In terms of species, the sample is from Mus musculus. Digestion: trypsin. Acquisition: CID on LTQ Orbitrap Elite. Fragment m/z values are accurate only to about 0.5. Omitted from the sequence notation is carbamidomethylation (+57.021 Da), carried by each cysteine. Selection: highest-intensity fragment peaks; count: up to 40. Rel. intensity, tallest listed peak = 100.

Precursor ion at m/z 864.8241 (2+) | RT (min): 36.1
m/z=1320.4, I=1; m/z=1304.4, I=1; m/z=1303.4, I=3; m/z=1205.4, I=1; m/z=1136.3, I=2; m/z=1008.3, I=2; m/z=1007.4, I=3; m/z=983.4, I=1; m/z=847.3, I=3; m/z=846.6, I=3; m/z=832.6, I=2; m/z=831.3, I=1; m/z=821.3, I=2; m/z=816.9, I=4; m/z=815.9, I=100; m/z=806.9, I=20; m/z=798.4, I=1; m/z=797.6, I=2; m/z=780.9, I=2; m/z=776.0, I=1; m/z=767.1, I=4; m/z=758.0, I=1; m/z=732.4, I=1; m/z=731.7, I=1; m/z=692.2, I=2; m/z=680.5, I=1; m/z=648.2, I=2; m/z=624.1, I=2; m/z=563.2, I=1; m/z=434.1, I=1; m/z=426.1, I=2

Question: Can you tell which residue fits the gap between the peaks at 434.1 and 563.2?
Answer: The peaks are 129.1 apart, matching glutamate (E) with residue mass 129.0.

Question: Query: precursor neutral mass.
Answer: 1727.634 Da, found by subtracting 1.00728 from the m/z and multiplying the difference by 2.

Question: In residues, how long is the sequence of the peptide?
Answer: 16 residues in total.

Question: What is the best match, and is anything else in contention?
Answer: PAAADS[Phospho]EGEEEEDTAK
How sure: 99%
Close rivals: none found

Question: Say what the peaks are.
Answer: y4 = 434.1, y5 = 563.2, y6 = 692.2, y7 = 821.3, y9 = 1007.4, y11 = 1303.4, b5 = 426.1, y11-H3PO4 = 1205.4, y12-H3PO4 = 1320.4, y15-H3PO4 2+ = 767.1, y15-H2O 2+ = 806.9, b7-H3PO4 = 624.1, prec-H3PO4 2+ = 815.9, y9 M+1 = 1008.3, y11 M+1 = 1304.4

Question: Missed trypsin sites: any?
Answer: Zero.

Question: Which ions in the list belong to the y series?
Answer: y4, y5, y6, y7, y9 and y11.

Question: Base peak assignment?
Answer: The ion prec-H3PO4 2+ accounts for m/z 815.9: the whole peptide after loss of phosphoric acid.

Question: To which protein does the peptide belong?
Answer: ATP-binding cassette sub-family F member 1 (Abcf1, Q5RL55), residues 189 to 204.